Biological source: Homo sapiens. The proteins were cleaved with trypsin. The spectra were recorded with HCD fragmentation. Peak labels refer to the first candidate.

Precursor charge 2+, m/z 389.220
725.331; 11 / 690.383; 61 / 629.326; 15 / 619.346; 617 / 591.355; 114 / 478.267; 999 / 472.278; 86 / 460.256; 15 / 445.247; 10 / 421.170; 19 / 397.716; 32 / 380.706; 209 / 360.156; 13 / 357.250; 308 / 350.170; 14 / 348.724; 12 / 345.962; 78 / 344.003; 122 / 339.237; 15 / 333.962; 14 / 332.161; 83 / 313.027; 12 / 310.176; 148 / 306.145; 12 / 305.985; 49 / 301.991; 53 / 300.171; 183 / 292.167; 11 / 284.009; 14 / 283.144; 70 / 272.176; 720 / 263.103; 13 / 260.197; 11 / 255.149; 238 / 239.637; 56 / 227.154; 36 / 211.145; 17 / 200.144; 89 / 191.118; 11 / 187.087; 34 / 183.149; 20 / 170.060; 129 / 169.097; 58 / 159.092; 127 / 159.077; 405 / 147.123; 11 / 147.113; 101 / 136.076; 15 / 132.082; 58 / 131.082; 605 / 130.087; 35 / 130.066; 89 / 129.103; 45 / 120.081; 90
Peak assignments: 147.113 y1 +K, 310.176 y2 +Y, 478.267 y4 +PA, 239.637 y4^2, 591.355 y5 +L, 300.171 b2 +WL, 129.103 y1-H2O, 130.087 y1-NH3, 292.167 y2-H2O, 460.256 y4-H2O, 272.176 a2, 380.706 precursor-NH3^2, 169.097 int. PA, 183.149 int. LP-CO, 211.145 int. LP, 332.161 int. PAY, 445.247 int. LPAY, 136.076 imm Y, 159.092 imm W
Likeliest peptide: WLPAYK (good)
Modified residues: none
Monoisotopic mass: 776.4221 Da
Explained intensity: 46%
Bonds covered: 4 of 5
Source protein: Prestin (SLC26A5, P58743)
Residues: 70-75
Observed mass: 776.425 Da